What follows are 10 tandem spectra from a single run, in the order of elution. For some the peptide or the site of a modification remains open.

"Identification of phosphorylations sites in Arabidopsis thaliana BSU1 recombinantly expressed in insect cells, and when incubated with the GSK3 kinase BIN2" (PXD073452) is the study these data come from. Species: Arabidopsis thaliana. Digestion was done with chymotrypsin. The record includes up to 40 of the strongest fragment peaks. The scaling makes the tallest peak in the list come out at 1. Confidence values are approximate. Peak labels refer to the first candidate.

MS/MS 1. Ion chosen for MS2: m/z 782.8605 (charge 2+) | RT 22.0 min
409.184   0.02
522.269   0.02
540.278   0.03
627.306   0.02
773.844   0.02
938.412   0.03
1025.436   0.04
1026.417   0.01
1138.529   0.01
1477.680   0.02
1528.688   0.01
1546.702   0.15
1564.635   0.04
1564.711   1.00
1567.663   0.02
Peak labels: 938.412 -> y12, 1025.436 -> y13, 1138.529 -> y14, 1477.680 -> y17, 540.278 -> b5, 627.306 -> b6, 409.184 -> b4-H2O, 522.269 -> b5-H2O, 773.844 -> p-H2O(2+), 1564.711 -> p
Candidates:
* SHTTISGGGSRGGGGGGY: 60%

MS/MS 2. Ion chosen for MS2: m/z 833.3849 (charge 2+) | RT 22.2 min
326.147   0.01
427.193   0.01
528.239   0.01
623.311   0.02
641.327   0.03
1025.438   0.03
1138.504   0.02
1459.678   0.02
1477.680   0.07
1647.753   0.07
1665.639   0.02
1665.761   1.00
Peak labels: 1025.438 -> y13, 1138.504 -> y14, 1477.680 -> y17, 326.147 -> b3, 427.193 -> b4, 528.239 -> b5, 641.327 -> b6, 1459.678 -> y17-H2O, 623.311 -> b6-H2O, 1665.761 -> p
Candidates:
* TSHTTISGGGSRGGGGGGY: 90%
Termini: one end was not made by the enzyme
Order not fixed by the main ion series: T1-S2, S7-Y19

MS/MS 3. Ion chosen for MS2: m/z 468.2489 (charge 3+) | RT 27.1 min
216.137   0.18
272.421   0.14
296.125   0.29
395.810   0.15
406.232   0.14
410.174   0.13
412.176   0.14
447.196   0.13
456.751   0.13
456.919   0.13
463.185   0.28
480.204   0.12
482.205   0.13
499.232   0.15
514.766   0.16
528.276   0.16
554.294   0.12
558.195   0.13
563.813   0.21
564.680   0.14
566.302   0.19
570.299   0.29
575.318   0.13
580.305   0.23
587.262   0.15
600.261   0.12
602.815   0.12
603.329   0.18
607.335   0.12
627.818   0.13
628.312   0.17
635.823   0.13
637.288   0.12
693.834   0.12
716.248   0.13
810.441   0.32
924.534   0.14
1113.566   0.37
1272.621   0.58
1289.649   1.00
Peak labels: 296.125 -> y2, 480.204 -> y4, 566.302 -> y10(2+), 1289.649 -> y12, 463.185 -> y4-NH3, 1113.566 -> y10-H2O, 1272.621 -> y12-NH3
Candidates:
* ISASKSIVHPSYN: 25%

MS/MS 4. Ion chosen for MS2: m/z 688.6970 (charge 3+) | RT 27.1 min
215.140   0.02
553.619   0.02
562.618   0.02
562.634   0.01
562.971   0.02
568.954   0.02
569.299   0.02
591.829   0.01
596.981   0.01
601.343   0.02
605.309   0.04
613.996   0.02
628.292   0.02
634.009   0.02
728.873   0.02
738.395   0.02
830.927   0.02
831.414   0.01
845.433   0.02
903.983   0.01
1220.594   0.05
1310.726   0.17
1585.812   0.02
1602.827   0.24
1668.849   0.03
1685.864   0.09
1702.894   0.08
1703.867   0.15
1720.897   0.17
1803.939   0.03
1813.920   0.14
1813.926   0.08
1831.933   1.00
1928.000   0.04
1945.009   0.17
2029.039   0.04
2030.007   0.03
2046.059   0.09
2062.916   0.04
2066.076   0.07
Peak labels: 591.829 -> b10(2+), 1310.726 -> b11, 1602.827 -> b13, 1703.867 -> b14, 1831.933 -> b15, 1945.009 -> b16, 215.140 -> y2-H2O, 1220.594 -> y10-H2O, 728.873 -> b12-NH3(2+), 1585.812 -> b13-NH3, 1685.864 -> b14-H2O, 1813.920 -> b15-H2O, 1928.000 -> b16-NH3, 1803.939 -> a15
Candidates:
* IAKNRKDIENQYETQIT: 80%

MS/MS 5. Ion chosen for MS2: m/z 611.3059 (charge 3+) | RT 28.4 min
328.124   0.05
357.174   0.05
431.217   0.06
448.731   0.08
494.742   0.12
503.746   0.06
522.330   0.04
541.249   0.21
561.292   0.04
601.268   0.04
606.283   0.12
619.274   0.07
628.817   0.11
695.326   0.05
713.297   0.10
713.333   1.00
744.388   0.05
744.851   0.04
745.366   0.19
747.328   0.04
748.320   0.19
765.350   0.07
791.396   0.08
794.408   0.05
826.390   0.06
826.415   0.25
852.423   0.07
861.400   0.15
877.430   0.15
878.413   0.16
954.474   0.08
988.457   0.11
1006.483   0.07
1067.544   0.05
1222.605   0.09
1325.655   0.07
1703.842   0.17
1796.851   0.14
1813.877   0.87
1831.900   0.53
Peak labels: 328.124 -> y3, 541.249 -> y5, 713.333 -> y7, 357.174 -> y7(2+), 826.415 -> y8, 954.474 -> y9, 1067.544 -> y10, 1325.655 -> y12, 744.851 -> y13(2+), 1703.842 -> y15, 852.423 -> y15(2+), 765.350 -> b6, 878.413 -> b7, 1006.483 -> b8, 503.746 -> b8(2+), 695.326 -> y7-H2O, 619.274 -> b5-NH3, 747.328 -> b6-H2O, 748.320 -> b6-NH3, 861.400 -> b7-NH3, 988.457 -> b8-H2O, 494.742 -> b8-H2O(2+), 744.388 -> b13-NH3(2+), 1831.900 -> p
Candidates:
* QSKYEELQITAGRHGD: 99%
Termini: one end was not made by the enzyme
Order not fixed by the main ion series: S2-K3, T10-A11, G12-R13, H14-D16

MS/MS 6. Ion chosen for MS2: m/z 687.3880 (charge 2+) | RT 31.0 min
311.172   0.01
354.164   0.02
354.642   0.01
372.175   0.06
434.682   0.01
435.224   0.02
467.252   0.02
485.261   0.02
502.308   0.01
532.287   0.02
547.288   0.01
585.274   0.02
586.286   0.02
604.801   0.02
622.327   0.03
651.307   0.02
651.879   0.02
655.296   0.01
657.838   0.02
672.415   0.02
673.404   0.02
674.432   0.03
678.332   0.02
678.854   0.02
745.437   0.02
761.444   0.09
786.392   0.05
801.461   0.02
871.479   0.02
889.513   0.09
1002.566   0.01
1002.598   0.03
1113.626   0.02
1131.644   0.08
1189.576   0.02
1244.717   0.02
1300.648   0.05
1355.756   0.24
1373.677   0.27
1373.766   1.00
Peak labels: 674.432 -> y6, 761.444 -> y7, 889.513 -> y8, 1002.598 -> y9, 1131.644 -> y10, 1244.717 -> y11, 372.175 -> b3, 485.261 -> b4, 1113.626 -> y10-H2O, 354.164 -> b3-H2O, 467.252 -> b4-H2O, 1373.766 -> p
Candidates:
* EIELQSQLSKKA: 99%
Termini: one end was not made by the enzyme
Order not fixed by the main ion series: Q7-A12

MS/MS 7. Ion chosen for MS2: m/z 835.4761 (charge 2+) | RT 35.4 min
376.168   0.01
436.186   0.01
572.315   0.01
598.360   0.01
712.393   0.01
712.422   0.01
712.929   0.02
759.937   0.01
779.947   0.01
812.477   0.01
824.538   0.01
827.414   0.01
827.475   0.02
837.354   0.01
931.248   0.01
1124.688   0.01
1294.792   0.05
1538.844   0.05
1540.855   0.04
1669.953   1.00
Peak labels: 376.168 -> y3, 824.538 -> b9, 1124.688 -> b12, 598.360 -> b13(2+), 1294.792 -> b14, 712.422 -> b15(2+), 1538.844 -> b16, 1669.953 -> p, 712.929 -> b15(2+)+i
Candidates:
* KAVGGLGKLGKDAVEDL: 90%
Termini: one end was not made by the enzyme
Order not fixed by the main ion series: K1-L9, G10-D12

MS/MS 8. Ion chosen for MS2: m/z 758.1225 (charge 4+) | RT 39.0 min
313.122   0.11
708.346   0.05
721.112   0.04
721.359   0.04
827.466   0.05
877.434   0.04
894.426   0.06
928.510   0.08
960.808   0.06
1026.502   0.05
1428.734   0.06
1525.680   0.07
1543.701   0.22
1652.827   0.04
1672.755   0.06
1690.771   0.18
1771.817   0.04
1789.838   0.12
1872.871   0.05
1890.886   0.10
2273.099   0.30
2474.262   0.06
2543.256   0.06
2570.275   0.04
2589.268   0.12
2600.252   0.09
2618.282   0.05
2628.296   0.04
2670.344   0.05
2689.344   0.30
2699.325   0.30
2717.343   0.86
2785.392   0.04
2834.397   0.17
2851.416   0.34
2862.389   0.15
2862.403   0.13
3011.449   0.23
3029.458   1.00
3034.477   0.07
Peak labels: 313.122 -> y2, 1026.502 -> y9, 2543.256 -> y22, 2785.392 -> y24, 1543.701 -> b13, 1690.771 -> b14, 1789.838 -> b15, 1890.886 -> b16, 2474.262 -> b21, 2589.268 -> b22, 2717.343 -> b24, 960.808 -> b25(3+), 1525.680 -> b13-H2O, 1672.755 -> b14-H2O, 1771.817 -> b15-H2O, 1872.871 -> b16-H2O, 2628.296 -> b23-H2O, 2699.325 -> b24-H2O, 2862.389 -> b25-H2O, 2689.344 -> a24, 3029.458 -> p
Candidates:
* EDEINKRTNAENEFVTIKKDVDGAYM: 90%
Termini: one end was not made by the enzyme
Order not fixed by the main ion series: E1-D2, E3-I4, N5-E13, K18-V21, G23-A24

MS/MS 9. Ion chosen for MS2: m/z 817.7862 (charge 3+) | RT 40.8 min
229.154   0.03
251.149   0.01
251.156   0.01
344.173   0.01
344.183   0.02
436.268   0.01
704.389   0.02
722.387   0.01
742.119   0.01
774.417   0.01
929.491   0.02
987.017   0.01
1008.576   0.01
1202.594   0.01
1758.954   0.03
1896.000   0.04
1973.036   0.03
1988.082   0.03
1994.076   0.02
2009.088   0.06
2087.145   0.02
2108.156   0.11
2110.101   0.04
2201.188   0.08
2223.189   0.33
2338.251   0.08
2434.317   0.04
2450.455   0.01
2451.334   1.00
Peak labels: 229.154 -> y2, 344.183 -> y3, 1008.576 -> y9, 1988.082 -> y18, 2087.145 -> y19, 2201.188 -> y20, 2338.251 -> y21, 251.149 -> b2, 1202.594 -> b11, 722.387 -> b13(2+), 1896.000 -> b17, 2009.088 -> b18, 2108.156 -> b19, 2223.189 -> b20, 2451.334 -> p
Candidates:
* IHNVAGVCHRDLKPQNLLVDPL: 90%
Order not fixed by the main ion series: A5-D11, L12-K13, P14-L17, P21-L22

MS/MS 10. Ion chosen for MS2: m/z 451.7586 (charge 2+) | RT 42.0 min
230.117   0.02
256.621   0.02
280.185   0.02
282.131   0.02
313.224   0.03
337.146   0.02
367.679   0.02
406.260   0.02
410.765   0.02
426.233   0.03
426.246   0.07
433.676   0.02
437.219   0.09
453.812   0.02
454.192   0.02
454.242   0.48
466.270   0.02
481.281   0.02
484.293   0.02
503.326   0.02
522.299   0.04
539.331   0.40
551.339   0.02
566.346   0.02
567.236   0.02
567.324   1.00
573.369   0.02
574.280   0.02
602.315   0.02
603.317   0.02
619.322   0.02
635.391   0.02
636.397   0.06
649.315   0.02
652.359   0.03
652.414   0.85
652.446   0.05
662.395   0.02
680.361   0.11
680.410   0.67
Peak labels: 454.242 -> b4, 567.324 -> b5, 680.410 -> b6, 437.219 -> b4-NH3, 662.395 -> b6-H2O, 426.246 -> a4, 539.331 -> a5, 652.414 -> a6
Candidates:
* RAPELIFG: 55%